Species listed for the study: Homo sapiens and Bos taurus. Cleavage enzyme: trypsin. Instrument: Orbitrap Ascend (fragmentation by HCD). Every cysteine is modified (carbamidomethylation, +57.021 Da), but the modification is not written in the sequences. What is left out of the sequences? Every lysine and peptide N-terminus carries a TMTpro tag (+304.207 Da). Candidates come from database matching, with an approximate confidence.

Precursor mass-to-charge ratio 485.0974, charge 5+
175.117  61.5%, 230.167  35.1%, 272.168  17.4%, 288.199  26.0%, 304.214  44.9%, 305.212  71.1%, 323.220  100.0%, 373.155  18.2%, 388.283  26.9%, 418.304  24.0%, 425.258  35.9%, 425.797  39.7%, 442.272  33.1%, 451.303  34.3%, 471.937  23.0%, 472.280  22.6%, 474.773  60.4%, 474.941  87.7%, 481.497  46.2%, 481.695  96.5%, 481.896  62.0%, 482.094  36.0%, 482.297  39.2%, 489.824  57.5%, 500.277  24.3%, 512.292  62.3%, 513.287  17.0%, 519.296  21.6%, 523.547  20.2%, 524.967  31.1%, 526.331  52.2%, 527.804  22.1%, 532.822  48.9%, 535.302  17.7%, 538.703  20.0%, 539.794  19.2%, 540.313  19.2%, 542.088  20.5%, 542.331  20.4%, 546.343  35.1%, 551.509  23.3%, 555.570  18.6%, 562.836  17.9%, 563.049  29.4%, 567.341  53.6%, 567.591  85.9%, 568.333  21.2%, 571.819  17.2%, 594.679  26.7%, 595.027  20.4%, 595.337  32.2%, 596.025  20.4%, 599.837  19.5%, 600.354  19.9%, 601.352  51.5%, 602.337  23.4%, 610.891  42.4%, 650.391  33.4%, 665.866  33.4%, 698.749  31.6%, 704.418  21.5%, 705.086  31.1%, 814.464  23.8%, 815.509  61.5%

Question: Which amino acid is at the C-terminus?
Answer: Residue: arginine (R).

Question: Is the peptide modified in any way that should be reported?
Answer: No, none.

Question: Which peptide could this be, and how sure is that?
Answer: LKQIEHTLNEKR
Confidence: 0.99

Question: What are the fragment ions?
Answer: {"175.12": "y1+", "304.21": "y2++", "305.21": "whole tag", "418.30": "b1+", "425.80": "b2++", "481.50": "parent-H2O^5", "481.70": "parent-NH3^5", "481.90": "parent-NH3^5 M+1", "482.09": "parent-NH3^5 M+2", "482.30": "y5++", "489.82": "b3++", "532.82": "y6++", "601.35": "y7++", "610.89": "b5++", "665.87": "y8++"}

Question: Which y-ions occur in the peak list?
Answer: y1, y2, y5, y6, y7 and y8.

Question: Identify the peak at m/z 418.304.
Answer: That's b1+ at m/z 418.304, in other words the first residue (L), charge 1+.